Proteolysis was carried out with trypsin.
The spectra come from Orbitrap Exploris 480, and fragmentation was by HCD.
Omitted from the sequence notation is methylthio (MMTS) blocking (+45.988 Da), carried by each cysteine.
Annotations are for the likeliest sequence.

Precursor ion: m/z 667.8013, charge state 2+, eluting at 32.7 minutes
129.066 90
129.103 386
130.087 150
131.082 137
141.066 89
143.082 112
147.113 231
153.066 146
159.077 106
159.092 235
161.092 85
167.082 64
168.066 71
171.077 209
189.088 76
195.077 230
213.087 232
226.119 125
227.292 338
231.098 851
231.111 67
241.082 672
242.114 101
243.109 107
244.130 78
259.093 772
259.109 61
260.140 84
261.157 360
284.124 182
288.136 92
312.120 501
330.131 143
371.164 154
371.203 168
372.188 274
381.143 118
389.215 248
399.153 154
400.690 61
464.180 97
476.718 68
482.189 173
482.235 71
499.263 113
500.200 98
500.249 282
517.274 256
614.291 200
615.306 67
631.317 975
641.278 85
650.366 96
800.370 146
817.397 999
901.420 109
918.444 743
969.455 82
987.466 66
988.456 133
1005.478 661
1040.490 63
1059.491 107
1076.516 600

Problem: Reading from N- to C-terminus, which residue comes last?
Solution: Residue: lysine (K).

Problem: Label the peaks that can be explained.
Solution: y1-18 (129.103), y1-17 (130.087), internal AS-28 (131.082), internal AS-18 (141.066), y1 (147.113), internal AS (159.077), imm(W) (159.092), internal ST-28 (161.092), internal ST-18 (171.077), internal ST (189.088), a2 (231.098), b2-18 (241.082), internal NQ (243.109), y2-17 (244.130), b2 (259.093), internal TW-28 (260.140), y2 (261.157), internal TW (288.136), b3-18 (312.120), b3 (330.131), y3-18 (371.203), y3-17 (372.188), y3 (389.215), b4-18 (399.153), y6-17^2 (400.690), y4-18 (499.263), b5-18 (500.200), y4-17 (500.249), y4 (517.274), y5-17 (614.291), y5 (631.317), y6-17 (800.370), y6 (817.397), y7-17 (901.420), y7 (918.444), y8-18 (987.466), y8-17 (988.456), y8 (1005.478), y9-17 (1059.491), y9 (1076.516)

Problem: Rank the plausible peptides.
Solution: EEASTWNQQNK, almost certain

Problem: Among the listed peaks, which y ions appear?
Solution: y1, y2, y3, y4, y5, y6, y7, y8 and y9.